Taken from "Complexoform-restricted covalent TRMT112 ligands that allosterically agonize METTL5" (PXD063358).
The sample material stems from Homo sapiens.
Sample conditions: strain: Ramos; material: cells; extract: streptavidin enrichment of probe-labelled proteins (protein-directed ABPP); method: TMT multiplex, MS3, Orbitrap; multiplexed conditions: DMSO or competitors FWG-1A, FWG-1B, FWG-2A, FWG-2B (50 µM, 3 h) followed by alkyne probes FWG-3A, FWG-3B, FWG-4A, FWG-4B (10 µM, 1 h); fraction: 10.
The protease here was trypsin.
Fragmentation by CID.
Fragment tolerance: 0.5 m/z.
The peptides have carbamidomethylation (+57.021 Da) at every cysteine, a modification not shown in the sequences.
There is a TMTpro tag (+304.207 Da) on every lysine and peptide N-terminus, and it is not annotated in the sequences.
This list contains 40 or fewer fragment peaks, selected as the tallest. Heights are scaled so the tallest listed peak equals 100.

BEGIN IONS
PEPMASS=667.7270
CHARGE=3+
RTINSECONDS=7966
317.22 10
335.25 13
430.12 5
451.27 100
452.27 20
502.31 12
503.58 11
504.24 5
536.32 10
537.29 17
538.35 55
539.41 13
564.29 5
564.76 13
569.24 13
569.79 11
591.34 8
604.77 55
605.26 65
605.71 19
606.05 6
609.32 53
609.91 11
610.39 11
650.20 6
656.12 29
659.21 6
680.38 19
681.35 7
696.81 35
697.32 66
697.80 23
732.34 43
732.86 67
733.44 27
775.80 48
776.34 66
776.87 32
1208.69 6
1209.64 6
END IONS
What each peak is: 451.27 (y1+); 538.35 (y2+); 609.32 (y3+); 680.38 (y4+); 503.58 (b7++); 569.24 (b8++); 1208.69 (b9+); 605.26 (b9++); 697.32 (b11++); 732.86 (b12++); 776.34 (b13++); 452.27 (y1+ M+1); 539.41 (y2+ M+1); 681.35 (y4+ M+1); 1209.64 (b9+ M+1)
Best candidate: VLEVGFGMAIAASK (confidence 0.90)
Elemental formula: C79[13C]14H155N17[15N]4O24S
Explained intensity: 55%
Bond coverage: 7 of 13
Protein match: Guanidinoacetate N-methyltransferase (GAMT, Q14353)
Protein's organism: Homo sapiens
Stretches of unproven order: V1-G7